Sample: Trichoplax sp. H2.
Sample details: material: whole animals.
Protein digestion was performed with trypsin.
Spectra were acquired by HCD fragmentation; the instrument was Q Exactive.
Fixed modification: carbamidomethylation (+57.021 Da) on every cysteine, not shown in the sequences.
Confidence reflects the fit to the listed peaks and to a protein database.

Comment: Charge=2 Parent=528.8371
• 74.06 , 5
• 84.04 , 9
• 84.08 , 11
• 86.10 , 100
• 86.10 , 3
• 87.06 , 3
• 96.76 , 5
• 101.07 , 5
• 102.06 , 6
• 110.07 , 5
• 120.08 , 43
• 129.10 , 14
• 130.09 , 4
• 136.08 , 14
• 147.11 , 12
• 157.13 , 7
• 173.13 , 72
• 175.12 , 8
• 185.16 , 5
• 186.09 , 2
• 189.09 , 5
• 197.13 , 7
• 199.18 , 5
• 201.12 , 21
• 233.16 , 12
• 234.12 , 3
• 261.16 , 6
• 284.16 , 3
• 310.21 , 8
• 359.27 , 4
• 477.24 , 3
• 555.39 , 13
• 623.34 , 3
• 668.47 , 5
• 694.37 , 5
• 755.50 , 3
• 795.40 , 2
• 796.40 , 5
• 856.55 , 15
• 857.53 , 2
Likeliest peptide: SITSLPVIVK
Confidence: confident, 99%
Modified residues: none; Calculated monoisotopic mass: 1055.6590 Da; Matched intensity: 65%; Protein match: (S)-2-hydroxy-acid oxidase (TRIADDRAFT_50780, B3S6M3); Position in protein: 226-235; Observed mass: 1055.660 Da
What each peak is: 74.06 [immonium T]; 84.08 [immonium K-NH3]; 86.10 [immonium L/I]; 129.10 [y1-H2O]; 130.09 [y1-NH3]; 147.11 [y1]; 173.13 [a2]; 189.09 [int(TS)]; 197.13 [int(PV)]; 201.12 [b2]; 284.16 [b3-H2O]; 310.21 [int(LPV)]; 359.27 [y3]; 555.39 [y5]; 668.47 [y6]; 755.50 [y7]; 856.55 [y8]